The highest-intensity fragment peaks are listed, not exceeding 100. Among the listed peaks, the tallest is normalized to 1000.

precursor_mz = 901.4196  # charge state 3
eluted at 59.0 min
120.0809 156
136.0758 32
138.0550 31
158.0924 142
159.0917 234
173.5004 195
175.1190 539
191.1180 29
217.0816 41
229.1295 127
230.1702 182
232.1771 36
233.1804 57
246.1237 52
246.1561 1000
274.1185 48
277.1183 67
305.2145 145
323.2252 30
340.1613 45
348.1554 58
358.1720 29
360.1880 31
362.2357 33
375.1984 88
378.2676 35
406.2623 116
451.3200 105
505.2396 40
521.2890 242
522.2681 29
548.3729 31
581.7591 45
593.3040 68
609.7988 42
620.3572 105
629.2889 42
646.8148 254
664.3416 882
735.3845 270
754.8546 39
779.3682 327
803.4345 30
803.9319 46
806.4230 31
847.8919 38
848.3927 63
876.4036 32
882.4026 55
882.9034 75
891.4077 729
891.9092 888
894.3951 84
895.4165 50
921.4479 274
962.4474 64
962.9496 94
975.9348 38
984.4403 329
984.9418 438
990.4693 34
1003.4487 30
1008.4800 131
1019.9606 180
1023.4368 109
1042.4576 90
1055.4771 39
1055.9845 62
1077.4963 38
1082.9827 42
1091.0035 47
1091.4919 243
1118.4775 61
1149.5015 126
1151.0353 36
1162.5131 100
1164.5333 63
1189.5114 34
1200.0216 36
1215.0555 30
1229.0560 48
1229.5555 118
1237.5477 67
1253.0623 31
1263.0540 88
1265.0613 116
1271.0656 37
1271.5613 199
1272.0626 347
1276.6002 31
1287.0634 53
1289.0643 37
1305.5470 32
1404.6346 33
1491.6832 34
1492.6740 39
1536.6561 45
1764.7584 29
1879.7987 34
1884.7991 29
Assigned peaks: 175.1190 -> y1+ +R, 246.1561 -> y2+ +A, 375.1984 -> y3+ +E, 522.2681 -> y4+ +F, 593.3040 -> y5+ +A, 664.3416 -> y6+ +A, 779.3682 -> y7+ +D, 894.3951 -> y8+ +D, 1023.4368 -> y9+ +E, 646.8148 -> y11++ +IR, 754.8546 -> y13++ +SE, 847.8919 -> y14++ +W, 891.4077 -> y15++ +S, 984.4403 -> y17++ +AD, 1091.4919 -> y19++ +VD, 406.2623 -> b1+ +[TMTpro]-T, 521.2890 -> b2+ +D, 620.3572 -> b3+ +V, 735.3845 -> b4+ +D, 806.4230 -> b5+ +A, 921.4479 -> b6+ +D, 1008.4800 -> b7+ +S, 962.4474 -> b14++, 1019.9606 -> b15++ +D, 1055.4771 -> b16++ +A, 1091.0035 -> b17++ +A, 1164.5333 -> b18++ +F, 1229.0560 -> b19++ +E, 158.0924 -> y1-NH3+, 229.1295 -> y2-NH3+, 358.1720 -> y3-NH3+, 505.2396 -> y4-NH3+, 1162.5131 -> y10-NH3+, 581.7591 -> y10-NH3++, 1404.6346 -> y12-NH3+, 1491.6832 -> y13-NH3+, 882.4026 -> y15-H2O++, 1879.7987 -> y16-NH3+, 975.9348 -> y17-NH3++, 1082.9827 -> y19-NH3++, 990.4693 -> b7-H2O+, 378.2676 -> a1+, 895.4165 -> precursor-H2O+++, 217.0816 -> internal SE, 246.1237 -> internal SW-CO, 274.1185 -> internal SW, 277.1183 -> internal FE, 348.1554 -> internal AFE, 120.0809 -> imm(F), 159.0917 -> imm(W), 305.2145 -> intact tag, 848.3927 -> y14++ isotope, 882.9034 -> y15-H2O++ isotope, 891.9092 -> y15++ isotope, 962.9496 -> b14++ isotope, 984.9418 -> y17++ isotope, 1055.9845 -> b16++ isotope, 1229.5555 -> b19++ isotope, 1492.6740 -> y13-NH3+ isotope
Likeliest peptide: [TMTpro]-TDVDADSWSEIREDDAAFEAR, probability 0.99
Monoisotopic mass: 2701.2428 Da | Intensity explained: 79% | Cleavages seen: 18 of 20 | Precursor neutral mass: 2701.237 Da

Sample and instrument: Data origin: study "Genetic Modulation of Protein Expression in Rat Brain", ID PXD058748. Source organism: Rattus norvegicus. Experimental condition: material: whole brain. The proteins underwent trypsin digestion. MS/MS on Orbitrap Fusion, fragmentation by HCD.